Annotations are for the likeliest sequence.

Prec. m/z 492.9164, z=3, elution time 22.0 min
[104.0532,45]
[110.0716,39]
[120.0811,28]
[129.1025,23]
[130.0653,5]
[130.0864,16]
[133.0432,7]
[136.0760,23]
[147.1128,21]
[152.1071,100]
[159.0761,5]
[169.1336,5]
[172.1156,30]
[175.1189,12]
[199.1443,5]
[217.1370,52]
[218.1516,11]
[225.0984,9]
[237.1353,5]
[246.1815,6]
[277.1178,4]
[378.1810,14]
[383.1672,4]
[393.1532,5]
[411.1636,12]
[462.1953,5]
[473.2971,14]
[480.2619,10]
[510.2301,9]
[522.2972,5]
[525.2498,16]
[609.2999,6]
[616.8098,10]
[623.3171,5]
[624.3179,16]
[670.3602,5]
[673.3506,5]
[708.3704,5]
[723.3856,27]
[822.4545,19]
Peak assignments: {"y1+": 147.1128, "y2+": 218.1516, "y3+": 378.1810, "y4+": 525.2498, "y5+": 624.3179, "y6+": 723.3856, "y7+": 822.4545, "y8++": 480.2619, "y11++": 616.8098, "y12++": 673.3506, "y1-H2O+": 129.1025, "y1-NH3+": 130.0864, "a2+": 217.1370, "internal AS": 159.0761, "internal VV": 199.1443, "internal SH": 225.0984, "internal HV": 237.1353, "internal DASH": 411.1636, "imm(M)": 104.0532, "imm(H)": 110.0716, "imm(F)": 120.0811, "imm(C(cam))": 133.0432}
Top candidate: MLDASHVVVFC[Carbamidomethyl]AK
Confidence: firm, 99%
Modifications: carbamidomethylation on C11
Formula: C65H105N17O18S2
Calculated mass: 1475.7265 Da
Explained intensity: 61%
Bonds covered: 10 of 12
Observed mass: 1475.727 Da

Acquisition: The sample material stems from Escherichia coli. Sample conditions: material: whole-cell protein; genotype: wild type; extract: crotonyl-lysine peptide enrichment. Peptides were produced with trypsin as the protease. The measurements used Q Exactive as the mass spectrometer and HCD for fragmentation.